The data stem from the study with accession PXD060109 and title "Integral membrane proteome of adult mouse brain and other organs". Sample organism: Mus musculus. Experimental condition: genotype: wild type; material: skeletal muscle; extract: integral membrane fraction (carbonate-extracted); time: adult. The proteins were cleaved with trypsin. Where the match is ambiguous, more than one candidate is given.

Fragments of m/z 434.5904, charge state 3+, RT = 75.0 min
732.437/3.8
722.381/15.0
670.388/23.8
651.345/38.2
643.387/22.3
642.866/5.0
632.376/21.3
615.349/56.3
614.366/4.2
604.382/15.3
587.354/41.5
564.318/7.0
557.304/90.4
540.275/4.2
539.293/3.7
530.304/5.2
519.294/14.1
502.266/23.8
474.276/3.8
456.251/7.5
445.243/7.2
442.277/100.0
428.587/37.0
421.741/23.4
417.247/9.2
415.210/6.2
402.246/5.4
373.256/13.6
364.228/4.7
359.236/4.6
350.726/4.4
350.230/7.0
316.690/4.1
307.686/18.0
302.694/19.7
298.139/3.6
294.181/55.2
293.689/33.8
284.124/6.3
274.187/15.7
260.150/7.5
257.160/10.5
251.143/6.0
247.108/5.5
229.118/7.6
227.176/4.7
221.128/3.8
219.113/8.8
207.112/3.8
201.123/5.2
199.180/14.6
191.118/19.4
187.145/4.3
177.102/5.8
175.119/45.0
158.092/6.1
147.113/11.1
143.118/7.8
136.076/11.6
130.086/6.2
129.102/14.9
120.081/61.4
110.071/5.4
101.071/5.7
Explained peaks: 175.119 y1 +R, 519.294 y5, 260.150 y5 2+, 632.376 y6 +L, 316.690 y6 2+, 557.304 b5, 670.388 b6 +L, 564.318 b11 2+, 158.092 y1-NH3, 502.266 y5-NH3, 251.143 y5-H2O 2+, 614.366 y6-H2O, 615.349 y6-NH3, 307.686 y6-H2O 2+, 364.228 y7-H2O 2+, 539.293 b5-H2O, 540.275 b5-NH3, 428.587 precursor-H2O 3+
Proposed sequence: (ac)-MAALKLLSSGLR
Assignment confidence: 0.40
Competing matches: n/a
Measured neutral mass: 1300.749 Da